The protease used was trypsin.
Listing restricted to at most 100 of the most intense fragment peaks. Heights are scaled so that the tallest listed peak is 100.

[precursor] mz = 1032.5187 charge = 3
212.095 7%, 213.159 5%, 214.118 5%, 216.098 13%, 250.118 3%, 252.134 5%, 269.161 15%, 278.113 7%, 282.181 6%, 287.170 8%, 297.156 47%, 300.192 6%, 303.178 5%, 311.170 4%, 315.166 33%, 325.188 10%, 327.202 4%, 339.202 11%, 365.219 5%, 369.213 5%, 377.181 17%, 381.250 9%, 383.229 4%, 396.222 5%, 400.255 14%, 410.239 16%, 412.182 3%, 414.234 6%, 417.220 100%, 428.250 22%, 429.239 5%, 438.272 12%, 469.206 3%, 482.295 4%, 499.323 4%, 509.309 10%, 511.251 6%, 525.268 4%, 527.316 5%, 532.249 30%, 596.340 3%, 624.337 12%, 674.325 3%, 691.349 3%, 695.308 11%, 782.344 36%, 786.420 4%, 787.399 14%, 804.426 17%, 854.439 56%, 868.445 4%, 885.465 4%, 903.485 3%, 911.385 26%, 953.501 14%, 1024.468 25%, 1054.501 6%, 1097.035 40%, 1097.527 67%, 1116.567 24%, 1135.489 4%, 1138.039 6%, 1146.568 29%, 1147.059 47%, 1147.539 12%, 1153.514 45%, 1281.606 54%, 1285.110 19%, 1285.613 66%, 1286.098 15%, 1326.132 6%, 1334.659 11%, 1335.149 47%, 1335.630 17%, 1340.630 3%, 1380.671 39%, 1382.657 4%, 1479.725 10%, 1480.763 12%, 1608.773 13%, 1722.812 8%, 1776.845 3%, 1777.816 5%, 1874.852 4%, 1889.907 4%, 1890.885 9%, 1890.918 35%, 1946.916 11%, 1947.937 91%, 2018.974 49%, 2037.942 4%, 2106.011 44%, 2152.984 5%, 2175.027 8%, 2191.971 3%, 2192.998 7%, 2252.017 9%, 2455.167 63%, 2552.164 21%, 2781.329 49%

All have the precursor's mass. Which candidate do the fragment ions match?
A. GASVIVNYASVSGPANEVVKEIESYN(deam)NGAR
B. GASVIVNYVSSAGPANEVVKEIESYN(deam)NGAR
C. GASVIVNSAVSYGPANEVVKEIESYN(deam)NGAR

B

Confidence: highly likely
Runners-up: GASVIVNYVSSAGPANEVVKEIESYNN(deam)GAR - less likely
Matched peaks under the best match:
y4+: 417.220
y18+: 1947.937
y23+: 2455.167
y11+: 1281.606
y19+: 2018.974
y26+: 2781.329
b4-H2O+: 297.156
y10+: 1153.514
y20+: 2106.011
y21++: 1097.035
y12+: 1380.671
y7+: 782.344
y17+: 1890.918
b4+: 315.166
y5+: 532.249
y22++: 1146.568
y8+: 911.385
y9+: 1024.468
b5+: 428.250
y24-NH3+: 2552.164
y24++: 1285.110
internal VNY: 377.181
b8+: 804.426
b5-H2O+: 410.239
a5+: 400.255
b8-NH3+: 787.399
b3+: 216.098
y14+: 1608.773
b7-NH3+: 624.337
y25++: 1334.659
y6+: 695.308
b6-H2O+: 509.309
y13+: 1479.725
a4+: 287.170
y21-H2O+: 2175.027
y15+: 1722.812
internal NY: 278.113
internal PANEV: 511.251
y25-NH3++: 1326.132
internal SVI-H2O: 282.181
y22-NH3++: 1138.039
internal SVI: 300.192
internal VI: 213.159
internal VN: 214.118
b6+: 527.316
y3+: 303.178
b8-H2O+: 786.420
y10-H2O+: 1135.489
internal IVN: 327.202
a6+: 499.323
y26-NH3++: 1382.657
y16-NH3+: 1776.845
b9+: 903.485
internal PANE: 412.182
internal NY-CO: 250.118